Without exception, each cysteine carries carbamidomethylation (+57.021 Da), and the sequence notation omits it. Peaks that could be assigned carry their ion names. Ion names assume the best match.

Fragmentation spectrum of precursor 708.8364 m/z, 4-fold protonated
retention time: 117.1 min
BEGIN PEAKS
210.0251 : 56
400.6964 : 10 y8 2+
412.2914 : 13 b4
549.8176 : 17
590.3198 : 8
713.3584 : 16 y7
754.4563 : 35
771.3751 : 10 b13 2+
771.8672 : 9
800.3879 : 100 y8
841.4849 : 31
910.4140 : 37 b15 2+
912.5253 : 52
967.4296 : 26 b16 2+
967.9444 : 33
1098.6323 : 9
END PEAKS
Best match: LGKINDDARYYMTYDNVSGDHSGIK - highly likely, 90%
PTMs: none
Calculated monoisotopic mass: 2831.3185 Da
Error: -0.7 ppm
Bond coverage: 6 of 24
From protein: Uncharacterized protein (B7H17_21900, A0A1X0ZPP6)
Location: 68-92
Species: Pseudomonas putida
Order not fixed by the main ion series: L1-I4, N5-T13, Y14-D15, G19-K25

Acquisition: This sample is of Pseudomonas putida KT2440 origin. The sample: strain: PaW85 (KT2440 isogenic); material: whole cells; genotype: wild type; medium: M9 glucose + casamino acids; time: mid-log phase. For digestion, trypsin was used. What were the spectra measured on? LTQ Orbitrap XL.